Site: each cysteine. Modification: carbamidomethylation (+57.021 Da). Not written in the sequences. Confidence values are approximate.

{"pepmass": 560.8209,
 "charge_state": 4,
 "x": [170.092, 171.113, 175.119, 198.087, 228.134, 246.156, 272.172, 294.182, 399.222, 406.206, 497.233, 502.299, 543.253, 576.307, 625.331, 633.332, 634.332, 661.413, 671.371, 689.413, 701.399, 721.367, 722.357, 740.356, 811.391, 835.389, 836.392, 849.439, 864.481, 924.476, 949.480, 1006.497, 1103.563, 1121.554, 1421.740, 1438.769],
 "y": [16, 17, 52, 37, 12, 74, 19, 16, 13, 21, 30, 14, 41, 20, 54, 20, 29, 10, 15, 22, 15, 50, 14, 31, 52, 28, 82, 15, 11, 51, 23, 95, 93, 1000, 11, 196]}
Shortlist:
1. (carb)-LAPHKVIPGNRPSNTLVVER (20%)
2. LAPHK(carb)VIPGNRPSNTLVVER (10%)
The peaks do not settle the modification site.
Measured neutral mass: 2239.254 Da
Peaks accounted for (first sequence): y(13) at 1438.769, y(1) at 175.119, y(11)-NH3++ at 634.332, b(6) at 689.413, y(12)++ at 671.371, y(4) at 502.299, b(2) at 228.134, y(13)-NH3 at 1421.740, a(6) at 661.413

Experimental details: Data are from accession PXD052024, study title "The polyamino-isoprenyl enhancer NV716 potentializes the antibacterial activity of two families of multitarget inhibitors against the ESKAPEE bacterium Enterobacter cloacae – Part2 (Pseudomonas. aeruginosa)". This one is from Pseudomonas aeruginosa BWHPSA046. Sample conditions: strain: PAO1; material: total cell lysate; extract: streptavidin enrichment of desthiobiotin-clicked proteins. Peptides were produced with trypsin as the protease. Acquired on Q Exactive Plus. The software merged each recognised isotope cluster into one peak at charge 1.